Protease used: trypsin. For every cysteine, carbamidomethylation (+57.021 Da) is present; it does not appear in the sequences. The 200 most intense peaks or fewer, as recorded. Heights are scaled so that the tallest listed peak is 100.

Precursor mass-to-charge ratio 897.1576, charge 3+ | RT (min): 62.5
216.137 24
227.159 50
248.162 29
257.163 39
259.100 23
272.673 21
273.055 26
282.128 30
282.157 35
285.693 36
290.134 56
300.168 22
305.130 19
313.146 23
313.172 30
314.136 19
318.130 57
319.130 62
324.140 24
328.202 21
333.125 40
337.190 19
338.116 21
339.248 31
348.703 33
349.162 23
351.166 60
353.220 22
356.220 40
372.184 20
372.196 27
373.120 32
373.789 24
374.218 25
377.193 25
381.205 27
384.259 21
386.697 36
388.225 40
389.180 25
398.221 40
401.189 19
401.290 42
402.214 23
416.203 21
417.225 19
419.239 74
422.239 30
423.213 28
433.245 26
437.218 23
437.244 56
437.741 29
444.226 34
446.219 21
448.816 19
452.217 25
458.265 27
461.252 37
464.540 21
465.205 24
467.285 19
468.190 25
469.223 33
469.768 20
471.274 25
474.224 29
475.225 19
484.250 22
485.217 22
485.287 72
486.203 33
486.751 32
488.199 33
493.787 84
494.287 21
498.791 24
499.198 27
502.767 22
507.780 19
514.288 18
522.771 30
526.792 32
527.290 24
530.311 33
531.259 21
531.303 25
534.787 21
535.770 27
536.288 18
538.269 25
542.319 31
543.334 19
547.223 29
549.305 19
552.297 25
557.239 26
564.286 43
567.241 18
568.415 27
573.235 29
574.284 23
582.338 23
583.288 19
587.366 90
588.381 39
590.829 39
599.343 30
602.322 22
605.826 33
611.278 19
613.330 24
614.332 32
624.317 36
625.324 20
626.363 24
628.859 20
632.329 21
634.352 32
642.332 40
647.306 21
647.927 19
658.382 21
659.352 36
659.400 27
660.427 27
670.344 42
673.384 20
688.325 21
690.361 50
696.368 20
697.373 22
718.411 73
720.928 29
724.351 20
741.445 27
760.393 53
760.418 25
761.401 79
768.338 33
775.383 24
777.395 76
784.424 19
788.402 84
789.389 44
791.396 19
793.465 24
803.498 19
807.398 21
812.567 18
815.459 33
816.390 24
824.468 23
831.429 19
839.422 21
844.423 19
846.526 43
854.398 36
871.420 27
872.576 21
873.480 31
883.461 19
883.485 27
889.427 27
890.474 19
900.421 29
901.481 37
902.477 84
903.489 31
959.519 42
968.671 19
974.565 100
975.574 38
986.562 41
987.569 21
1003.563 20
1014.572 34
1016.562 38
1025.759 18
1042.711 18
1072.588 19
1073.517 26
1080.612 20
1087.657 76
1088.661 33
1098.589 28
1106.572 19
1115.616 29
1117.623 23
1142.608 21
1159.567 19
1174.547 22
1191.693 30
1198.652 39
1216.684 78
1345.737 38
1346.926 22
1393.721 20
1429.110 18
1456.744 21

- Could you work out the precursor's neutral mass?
  Take the m/z, subtract 1.00728, multiply what remains by 3, and you get 2688.451 Da.

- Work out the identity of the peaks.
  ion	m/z
y3	401.290
y4	587.366
y5	718.411
y7	974.565
y8	1087.657
y9	1216.684
y10	1345.737
y10++	673.384
y19+++	815.459
b4	402.214
b5	530.311
b6	659.352
b7	788.402
b8	901.481
b9	1014.572
b9++	507.780
b10	1115.616
y3-NH3	384.259
b6-NH3	642.332
b8-H2O	883.461
b9-H2O++	498.791
b10-NH3	1098.589
b10-H2O++	549.305
b11-H2O	1198.652
b13-NH3	1456.744
a4	374.218
a8	873.480
ELL internal	356.220
TQEE internal	488.199
QKMW internal	574.284
y7 13C	975.574
y8 13C	1088.661

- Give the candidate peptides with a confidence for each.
  SGTRKEELLTTQEELQKMWILR - 0.99